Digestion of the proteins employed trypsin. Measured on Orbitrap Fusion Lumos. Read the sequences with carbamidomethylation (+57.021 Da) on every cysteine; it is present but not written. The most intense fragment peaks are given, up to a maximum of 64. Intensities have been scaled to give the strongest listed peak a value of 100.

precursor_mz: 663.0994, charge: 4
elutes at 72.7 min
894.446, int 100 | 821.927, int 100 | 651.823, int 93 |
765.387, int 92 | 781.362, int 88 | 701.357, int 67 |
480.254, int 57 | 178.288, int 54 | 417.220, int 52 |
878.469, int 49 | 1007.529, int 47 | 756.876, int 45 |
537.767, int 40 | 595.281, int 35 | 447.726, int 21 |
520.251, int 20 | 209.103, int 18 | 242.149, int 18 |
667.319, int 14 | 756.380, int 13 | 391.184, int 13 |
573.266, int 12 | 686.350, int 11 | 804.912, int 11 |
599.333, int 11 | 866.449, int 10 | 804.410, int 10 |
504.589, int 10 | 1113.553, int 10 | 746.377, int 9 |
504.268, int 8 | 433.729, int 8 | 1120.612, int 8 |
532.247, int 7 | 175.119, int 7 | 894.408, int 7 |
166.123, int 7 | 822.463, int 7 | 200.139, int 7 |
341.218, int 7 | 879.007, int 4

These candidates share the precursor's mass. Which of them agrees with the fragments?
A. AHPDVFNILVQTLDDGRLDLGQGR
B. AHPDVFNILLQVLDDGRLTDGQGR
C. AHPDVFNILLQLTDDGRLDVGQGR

B.

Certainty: high, 99%
Annotated peaks:
mz,ion
175.119,y1
417.220,y4
532.247,y5
746.377,y7
480.254,y9(2+)
537.767,y10(2+)
595.281,y11(2+)
651.823,y12(2+)
701.357,y13(2+)
765.387,y14(2+)
821.927,y15(2+)
878.469,y16(2+)
209.103,b2
520.251,b5
667.319,b6
781.362,b7
391.184,b7(2+)
894.446,b8
447.726,b8(2+)
1007.529,b9
504.268,b9(2+)
1120.612,b10
756.380,y14-H2O(2+)
756.876,y14-NH3(2+)
866.449,a8
242.149,int(LQ)
341.218,int(NIL)
573.266,int(PDVFN)
686.350,int(PDVFNI)